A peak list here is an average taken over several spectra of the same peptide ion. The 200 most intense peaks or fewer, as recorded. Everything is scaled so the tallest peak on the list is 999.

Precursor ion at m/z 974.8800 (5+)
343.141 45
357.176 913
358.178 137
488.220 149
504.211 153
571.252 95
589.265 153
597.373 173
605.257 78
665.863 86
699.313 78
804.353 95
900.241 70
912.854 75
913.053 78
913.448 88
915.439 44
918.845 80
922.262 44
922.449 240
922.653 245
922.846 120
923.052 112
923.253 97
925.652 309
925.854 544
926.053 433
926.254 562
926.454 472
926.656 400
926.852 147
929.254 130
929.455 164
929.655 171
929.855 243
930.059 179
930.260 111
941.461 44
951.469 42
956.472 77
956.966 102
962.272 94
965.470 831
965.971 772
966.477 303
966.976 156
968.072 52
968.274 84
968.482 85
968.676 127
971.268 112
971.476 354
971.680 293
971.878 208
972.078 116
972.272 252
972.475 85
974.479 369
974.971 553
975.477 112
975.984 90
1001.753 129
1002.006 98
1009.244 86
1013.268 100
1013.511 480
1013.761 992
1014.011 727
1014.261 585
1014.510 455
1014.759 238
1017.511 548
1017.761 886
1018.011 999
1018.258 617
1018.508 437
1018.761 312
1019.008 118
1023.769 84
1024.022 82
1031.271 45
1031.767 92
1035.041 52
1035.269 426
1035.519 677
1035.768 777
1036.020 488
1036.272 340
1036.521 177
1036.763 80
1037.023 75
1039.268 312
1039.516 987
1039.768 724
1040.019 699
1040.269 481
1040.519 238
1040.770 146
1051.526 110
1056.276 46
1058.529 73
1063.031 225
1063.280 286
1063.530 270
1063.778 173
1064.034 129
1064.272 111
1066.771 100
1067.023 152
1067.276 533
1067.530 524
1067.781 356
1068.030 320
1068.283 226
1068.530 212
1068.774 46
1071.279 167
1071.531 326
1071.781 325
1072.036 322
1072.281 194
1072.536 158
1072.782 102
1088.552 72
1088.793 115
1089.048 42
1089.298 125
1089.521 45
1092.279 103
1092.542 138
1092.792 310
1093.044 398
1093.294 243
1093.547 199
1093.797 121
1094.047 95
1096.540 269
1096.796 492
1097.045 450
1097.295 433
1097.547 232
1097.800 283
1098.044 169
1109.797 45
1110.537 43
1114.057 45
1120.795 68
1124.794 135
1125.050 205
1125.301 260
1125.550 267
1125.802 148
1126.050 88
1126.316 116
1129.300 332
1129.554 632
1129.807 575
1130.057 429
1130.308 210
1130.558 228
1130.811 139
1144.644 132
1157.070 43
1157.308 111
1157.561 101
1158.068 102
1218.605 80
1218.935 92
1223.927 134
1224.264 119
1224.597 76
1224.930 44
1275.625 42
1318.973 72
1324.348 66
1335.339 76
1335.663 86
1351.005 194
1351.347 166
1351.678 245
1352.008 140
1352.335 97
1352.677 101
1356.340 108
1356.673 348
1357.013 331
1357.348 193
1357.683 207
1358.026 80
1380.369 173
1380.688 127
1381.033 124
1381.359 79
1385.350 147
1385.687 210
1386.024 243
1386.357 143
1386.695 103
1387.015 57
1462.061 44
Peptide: DIQMTQSPSTLSASVGDRVTITC(+57.02)SASSRVGYM(+15.99)HWYQQKPGKAPK
Est. probability: 40%
Other candidates: DIQMTQSPSTLSASVGDRVTITC(+57.02)SASSRVGYMH(+15.99)WYQQKPGKAPK (10%); DIQMTQSPSTLSASVGDRVTITC(+57.02)SASSRVGYMHW(+15.99)YQQKPGKAPK (5%)
These differ only in where the modification sits.
Fragment matches for the leading candidate:
357.18 → b3
971.48 → precursor-NH3^5
1356.67 → y37^3 iso1
1357.01 → y37^3 iso2
971.68 → precursor-NH3^5 iso1
929.86 → y42^5 iso3
1386.02 → y38^3 iso2
1385.69 → y38^3 iso1
971.88 → precursor-NH3^5 iso2
1357.35 → y37^3 iso3
597.37 → y6
929.66 → y42^5 iso2
929.46 → y42^5 iso1
589.27 → b5
488.22 → b4
1385.35 → y38^3
1386.36 → y38^3 iso3
358.18 → b3 iso1
1144.64 → y10
929.25 → y42^5
972.08 → precursor-NH3^5 iso3
971.27 → precursor-H2O^5
1051.53 → y27^3
1356.34 → y37^3
571.25 → b5-H2O
804.35 → b7
665.86 → y11^2
699.31 → b6-H2O

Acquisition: Note that fragmentation was by HCD.